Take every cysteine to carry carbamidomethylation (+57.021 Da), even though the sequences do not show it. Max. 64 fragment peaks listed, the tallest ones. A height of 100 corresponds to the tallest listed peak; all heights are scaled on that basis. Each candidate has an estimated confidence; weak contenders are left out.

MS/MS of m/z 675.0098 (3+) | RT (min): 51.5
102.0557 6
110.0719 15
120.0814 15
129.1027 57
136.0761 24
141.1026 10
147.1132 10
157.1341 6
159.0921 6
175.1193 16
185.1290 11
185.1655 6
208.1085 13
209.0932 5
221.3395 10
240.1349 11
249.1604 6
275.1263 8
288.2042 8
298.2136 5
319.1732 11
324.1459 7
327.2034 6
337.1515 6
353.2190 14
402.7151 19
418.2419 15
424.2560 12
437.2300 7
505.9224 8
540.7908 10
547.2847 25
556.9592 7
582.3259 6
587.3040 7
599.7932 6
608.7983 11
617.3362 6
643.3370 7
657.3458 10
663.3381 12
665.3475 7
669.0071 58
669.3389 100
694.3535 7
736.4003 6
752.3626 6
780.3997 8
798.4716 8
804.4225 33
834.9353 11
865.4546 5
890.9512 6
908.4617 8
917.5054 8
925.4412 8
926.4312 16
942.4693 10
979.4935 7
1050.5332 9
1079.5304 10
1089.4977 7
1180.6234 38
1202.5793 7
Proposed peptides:
* QPEPTKFDYLKEEVGSR - secure
Elemental formula: C90H139N23O30 | Theoretical neutral mass: 2022.0058 Da | Precursor mass error: +0.9 ppm | Bonds covered: 8 of 16 | Measured neutral mass: 2022.008 Da
Fragment annotation: {"175.12": "y1", "319.17": "y3", "418.24": "y4", "547.28": "y5", "804.42": "y7", "402.72": "y7++", "917.51": "y8", "540.79": "y9++", "834.94": "y14++", "556.96": "y14+++", "890.95": "y15-NH3++", "208.11": "b2-H2O", "209.09": "b2-NH3", "337.15": "b3-H2O", "925.44": "b8-H2O", "926.43": "b8-NH3", "1089.50": "b9-NH3", "1202.58": "b10-NH3", "665.35": "b11-H2O++", "669.01": "precursor-H2O+++", "669.34": "precursor-NH3+++", "327.20": "internal PTK", "752.36": "internal PTKFDY", "102.06": "imm E", "120.08": "imm F", "136.08": "imm Y"}

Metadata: Species sampled: Homo sapiens. Experimental condition: material: bladder tissue; method: LC-MS/MS, Q Exactive HF. Protease used: trypsin. MS2 fragmentation method: HCD.